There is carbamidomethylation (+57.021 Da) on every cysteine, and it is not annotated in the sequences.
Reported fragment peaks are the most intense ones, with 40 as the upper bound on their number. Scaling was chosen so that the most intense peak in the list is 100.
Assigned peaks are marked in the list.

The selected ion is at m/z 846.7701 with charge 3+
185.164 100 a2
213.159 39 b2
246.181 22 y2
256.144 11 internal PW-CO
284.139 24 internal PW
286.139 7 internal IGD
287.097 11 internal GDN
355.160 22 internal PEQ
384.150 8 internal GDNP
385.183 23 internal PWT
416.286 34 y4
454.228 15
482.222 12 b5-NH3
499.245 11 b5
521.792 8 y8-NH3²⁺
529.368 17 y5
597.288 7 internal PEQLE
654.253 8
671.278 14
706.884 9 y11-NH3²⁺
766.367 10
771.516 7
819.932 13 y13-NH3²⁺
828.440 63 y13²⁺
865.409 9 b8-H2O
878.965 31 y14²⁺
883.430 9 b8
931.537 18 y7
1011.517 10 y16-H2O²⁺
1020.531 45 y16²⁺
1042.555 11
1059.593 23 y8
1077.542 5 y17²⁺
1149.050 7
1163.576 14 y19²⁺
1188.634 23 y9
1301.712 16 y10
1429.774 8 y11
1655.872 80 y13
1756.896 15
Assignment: VIGDNPWTPEQLEQCK[+114.0429]LGIVK - 99%
Mods: a diglycine remnant of ubiquitin on K16
Chemical formula: C112H180N30O35S
Precursor mass error: -2.5 ppm
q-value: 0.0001
Organism: Mus musculus

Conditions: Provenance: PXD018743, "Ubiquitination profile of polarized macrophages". Biological source: Mus musculus. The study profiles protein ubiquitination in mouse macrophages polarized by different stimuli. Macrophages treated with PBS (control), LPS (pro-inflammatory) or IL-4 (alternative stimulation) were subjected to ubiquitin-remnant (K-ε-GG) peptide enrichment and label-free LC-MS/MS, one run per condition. Urea lysis, DTT reduction, iodoacetamide alkylation, trypsin digestion, C18 desalting, K-ε-GG antibody enrichment (PTMScan); nanoLC on 30 cm C18 column, Q Exactive Plus data-dependent top 10, positive mode. Experimental condition: material: macrophages; treatment: vehicle (PBS); extract: K-ε-GG ubiquitin remnant peptide enrichment. Digestion protease: trypsin. Method used for fragmentation: HCD.